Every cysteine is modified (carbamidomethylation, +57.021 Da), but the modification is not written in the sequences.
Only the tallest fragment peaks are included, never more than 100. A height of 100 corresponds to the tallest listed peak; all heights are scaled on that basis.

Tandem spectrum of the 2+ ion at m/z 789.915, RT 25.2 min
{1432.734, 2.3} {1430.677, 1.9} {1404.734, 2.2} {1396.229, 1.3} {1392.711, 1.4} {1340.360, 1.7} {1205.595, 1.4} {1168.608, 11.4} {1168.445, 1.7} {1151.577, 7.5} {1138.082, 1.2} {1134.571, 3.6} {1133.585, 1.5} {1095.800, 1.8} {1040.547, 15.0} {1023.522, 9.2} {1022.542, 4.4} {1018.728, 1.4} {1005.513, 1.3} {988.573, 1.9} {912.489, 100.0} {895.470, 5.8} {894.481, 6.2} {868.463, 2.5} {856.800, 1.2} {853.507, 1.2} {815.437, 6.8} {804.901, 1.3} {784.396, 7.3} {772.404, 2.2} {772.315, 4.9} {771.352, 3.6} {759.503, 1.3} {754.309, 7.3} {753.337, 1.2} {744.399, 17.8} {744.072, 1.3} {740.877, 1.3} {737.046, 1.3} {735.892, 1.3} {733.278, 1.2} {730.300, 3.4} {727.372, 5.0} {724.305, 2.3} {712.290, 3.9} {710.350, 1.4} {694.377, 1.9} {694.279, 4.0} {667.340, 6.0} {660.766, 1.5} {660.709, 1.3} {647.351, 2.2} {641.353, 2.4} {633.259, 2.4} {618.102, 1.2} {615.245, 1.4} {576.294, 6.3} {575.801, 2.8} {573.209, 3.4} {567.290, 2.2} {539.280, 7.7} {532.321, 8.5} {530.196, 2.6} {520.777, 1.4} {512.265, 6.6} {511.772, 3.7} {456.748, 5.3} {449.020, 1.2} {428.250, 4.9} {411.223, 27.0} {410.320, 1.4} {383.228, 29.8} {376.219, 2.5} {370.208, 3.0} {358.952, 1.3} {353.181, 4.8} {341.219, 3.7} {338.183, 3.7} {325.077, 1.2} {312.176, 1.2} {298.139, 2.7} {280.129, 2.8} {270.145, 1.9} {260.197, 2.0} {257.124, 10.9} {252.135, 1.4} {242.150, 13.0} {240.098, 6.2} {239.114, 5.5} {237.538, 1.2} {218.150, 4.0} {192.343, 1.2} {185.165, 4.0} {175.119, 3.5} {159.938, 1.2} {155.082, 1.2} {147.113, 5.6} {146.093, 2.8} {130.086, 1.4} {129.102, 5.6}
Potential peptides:
1) (-17.03)-QSVIQQPAPDRGTAK - firm, 99%
Modifications: cyclisation to pyroglutamate on the N-terminus
Chemical formula: C67H111N21O23
Share of listed intensity explained: 71%
Bonds covered: 11 of 14
Species: Homo sapiens
Stretches of unproven order: Q1-V3, G12-T13
Matched peaks: y1 147.113, y2 218.150, y4 376.219, y5 532.321, y6 647.351, y7 744.399, y8 815.437, y9 912.489, y9²⁺ 456.748, y10 1040.547, y10²⁺ 520.777, y11 1168.608, y12²⁺ 641.353, b3 298.139, b4 411.223, b5 539.280, b6 667.340, y1-H2O 129.102, y1-NH3 130.086, y7-NH3 727.372, y9-H2O 894.481, y9-NH3 895.470, y10-H2O 1022.542, y10-NH3 1023.522, y10-H2O²⁺ 511.772, y10-NH3²⁺ 512.265, y11-NH3 1151.577, y11-H2O²⁺ 575.801, y11-NH3²⁺ 576.294, b3-H2O 280.129, a3 270.145, a4 383.228, internal-IQ 242.150, internal-QQ 257.124, internal-VIQ 341.219, internal-IQQ 370.208, internal-SVIQ 428.250

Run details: The sample material stems from Homo sapiens. The sample: clinical group: histologically normal; time: fetal; material: ovary; extract: basic reversed-phase peptide fractionation; method: basic reversed-phase fractionation, LTQ Orbitrap Elite; fraction: 20. Proteolysis: trypsin. Precursor fragmentation: HCD.